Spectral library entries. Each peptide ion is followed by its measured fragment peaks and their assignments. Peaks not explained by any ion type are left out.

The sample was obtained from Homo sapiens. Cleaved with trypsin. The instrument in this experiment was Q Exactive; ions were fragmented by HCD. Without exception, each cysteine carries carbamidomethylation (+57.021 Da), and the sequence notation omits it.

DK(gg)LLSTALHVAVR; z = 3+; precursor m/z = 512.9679
110.072(82) <immonium H>; 143.118(34) <internal-VA-CO>
155.082(7) <internal-TA-H2O>; 157.134(11) <internal-AL-CO>
158.093(6) <y1-NH3>; 171.077(11) <b2-NH3++>
171.113(49) <internal-VA>; 173.093(7) <internal-TA>
173.129(11) <internal-LS-CO>; 175.119(45) <y1>
183.113(8) <internal-LS-H2O>; 185.129(8) <internal-AL>
199.181(82) <internal-LL-CO>; 201.123(13) <internal-LS>
209.140(7) <internal-HV-CO>; 227.176(29) <internal-LL>
237.135(7) <internal-HV>; 242.114(16) <internal-STA-H2O>
251.151(19) <internal-LH>; 260.124(8) <internal-STA>
274.188(12) <y2>; 284.161(9) <b4-NH3++>
291.180(54) <y5++>; 345.226(38) <y3>
347.722(20) <y6++>; 356.229(10) <internal-K(gg)L>
358.174(17) <b2>; 373.209(9) <internal-LSTA>
383.240(17) <y7++>; 424.759(9) <y8-H2O++>
425.258(9) <y8-H2O++ iso1>; 433.767(22) <y8++>
444.294(72) <y4>; 468.281(9) <y9-H2O++>
471.257(17) <b3>; 477.282(67) <y9++>
524.818(7) <y10-H2O++>; 533.824(59) <y10++>
581.354(100) <y5>; 590.365(31) <y11++>
694.439(36) <y6>; 765.476(28) <y7>
866.525(15) <y8>; 953.555(52) <y9>
1066.638(6) <y10>
Probability: 99%

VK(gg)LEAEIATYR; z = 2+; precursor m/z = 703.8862
102.056(7) <immonium E>; 136.076(19) <immonium Y>
175.119(23) <y1>; 338.183(7) <y2>
342.215(17) <b2>; 439.232(7) <y3>
455.299(10) <b3>; 485.273(8) <internal-K(gg)LE>
510.268(15) <y4>; 623.353(16) <y5>
654.353(12) <y10++>; 752.400(11) <y6>
823.433(40) <y7>; 934.463(4) <y8-H2O>
952.476(53) <y8>; 1065.560(100) <y9>
Probability: 99%

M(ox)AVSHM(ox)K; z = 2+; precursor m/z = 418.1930
101.108(1) <immonium K>; 110.072(100) <immonium H>
129.103(30) <y1-H2O>; 130.087(10) <y1-NH3>
147.113(14) <y1>; 230.151(7) <y2-CH4SO>
271.622(1) <b5++>; 277.119(2) <y2-NH3>
294.149(6) <y2>; 341.183(5) <b4-CH4SO>
386.194(51) <p-CH4SO++>; 405.178(7) <b4>
414.178(5) <y3-NH3>; 431.204(7) <y3>
514.244(2) <a5>; 542.237(10) <b5>
617.299(2) <y5>; 625.274(4) <b6-CH4SO>
Probability: 85%